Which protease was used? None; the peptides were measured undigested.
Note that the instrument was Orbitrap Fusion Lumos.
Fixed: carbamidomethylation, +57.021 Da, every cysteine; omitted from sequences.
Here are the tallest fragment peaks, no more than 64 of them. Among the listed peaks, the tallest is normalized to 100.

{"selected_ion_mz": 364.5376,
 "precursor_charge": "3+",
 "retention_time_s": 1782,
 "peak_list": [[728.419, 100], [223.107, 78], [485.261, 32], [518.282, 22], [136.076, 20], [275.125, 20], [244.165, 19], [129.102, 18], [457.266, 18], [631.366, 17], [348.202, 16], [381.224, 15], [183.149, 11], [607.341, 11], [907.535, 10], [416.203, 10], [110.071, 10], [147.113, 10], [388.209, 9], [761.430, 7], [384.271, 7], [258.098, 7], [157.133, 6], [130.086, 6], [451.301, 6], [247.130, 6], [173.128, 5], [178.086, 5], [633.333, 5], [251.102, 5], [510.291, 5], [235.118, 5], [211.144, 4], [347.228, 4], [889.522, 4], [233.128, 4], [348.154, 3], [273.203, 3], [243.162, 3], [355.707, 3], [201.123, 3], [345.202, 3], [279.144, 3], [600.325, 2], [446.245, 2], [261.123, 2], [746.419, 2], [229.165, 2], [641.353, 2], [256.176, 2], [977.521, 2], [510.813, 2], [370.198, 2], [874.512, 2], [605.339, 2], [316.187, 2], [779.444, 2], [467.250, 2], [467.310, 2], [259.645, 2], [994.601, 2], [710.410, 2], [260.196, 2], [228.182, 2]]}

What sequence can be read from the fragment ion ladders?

The neutral mass calculated from the precursor m/z 364.5376 and charge 3+ is 1090.591 Da.

y ions in order from the C-terminus, measured from water plus a proton (19.018):
y1 147.113: +128.095 = K
y2 244.165: +97.052 = P
y3 381.224: +137.059 = H
y4 518.282: +137.058 = H
y5 631.366: +113.084 = L/I
y6 728.419: +97.053 = P
From: last y ion; to: whole peptide (MH+); difference: 363.18 = an unread stretch

These singly charged ions give only part of the sequence: (363.18 Da)PLHHPK. Read L as L or I.

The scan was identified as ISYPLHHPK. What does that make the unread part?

363.18 = ISY (calculated 363.179)
The peptide's calculated mass is 1090.592 Da.

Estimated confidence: 99%
Matched peaks: 728.419 y6 | 485.261 int PLHH | 518.282 y4 | 136.076 imm Y | 244.165 y2 | 129.102 y1-H2O | 631.366 y5 | 348.202 int PLH | 381.224 y3 | 110.071 imm H | 147.113 y1 | 388.209 int LHH | 130.086 y1-NH3 | 173.128 a2 | 348.154 int SYP | 201.123 b2 | 446.245 y7^2 | 316.187 y5^2 | 259.645 y4^2